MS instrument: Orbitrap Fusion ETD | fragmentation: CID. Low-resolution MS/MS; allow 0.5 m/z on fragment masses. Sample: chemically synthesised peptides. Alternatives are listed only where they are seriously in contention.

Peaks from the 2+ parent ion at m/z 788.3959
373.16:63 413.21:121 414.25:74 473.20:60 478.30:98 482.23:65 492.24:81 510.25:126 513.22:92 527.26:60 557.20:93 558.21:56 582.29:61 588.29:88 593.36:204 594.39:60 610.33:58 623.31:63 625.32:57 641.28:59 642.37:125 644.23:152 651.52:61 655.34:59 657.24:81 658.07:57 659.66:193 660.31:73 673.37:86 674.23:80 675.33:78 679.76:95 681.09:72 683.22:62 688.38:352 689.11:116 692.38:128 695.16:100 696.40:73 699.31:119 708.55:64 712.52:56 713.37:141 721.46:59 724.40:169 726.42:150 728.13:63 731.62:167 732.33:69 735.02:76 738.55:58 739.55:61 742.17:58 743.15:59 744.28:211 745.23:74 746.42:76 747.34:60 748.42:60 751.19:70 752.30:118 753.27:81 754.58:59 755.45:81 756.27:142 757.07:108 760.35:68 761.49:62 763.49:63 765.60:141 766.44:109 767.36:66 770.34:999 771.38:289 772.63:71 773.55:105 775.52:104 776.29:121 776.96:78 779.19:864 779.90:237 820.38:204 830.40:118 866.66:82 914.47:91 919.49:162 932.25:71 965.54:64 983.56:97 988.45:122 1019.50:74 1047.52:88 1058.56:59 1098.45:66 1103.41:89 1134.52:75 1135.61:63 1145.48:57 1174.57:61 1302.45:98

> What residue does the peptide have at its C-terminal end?
K (lysine).

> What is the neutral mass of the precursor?
Take the m/z, subtract 1.00728, multiply what remains by 2, and you get 1574.777 Da.

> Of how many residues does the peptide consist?
Length: 15 residues.

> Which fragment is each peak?
y4: 478.30
y5 +D: 593.36
y6 +V: 692.38
y7 +Q: 820.38
y8 +V: 919.49
y9 +Q: 1047.52
y10 +S: 1134.52
y13^2 +GPS: 688.38
b7: 657.24
b8 +V: 756.27
b10 +QV: 983.56
b10-H2O: 965.54
precursor-H2O^2: 779.19
y5+i: 594.39
y10+i: 1135.61

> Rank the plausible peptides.
LSGPSSQVQVDTTEK
Probability: 0.99

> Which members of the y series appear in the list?
y4, y5, y6, y7, y8, y9, y10 and y13.

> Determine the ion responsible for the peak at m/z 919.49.
The peak at m/z 919.49 is the ion y8, which here means the last 8 residues (VQVDTTEK), charge 1+.

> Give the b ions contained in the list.
b7, b8 and b10.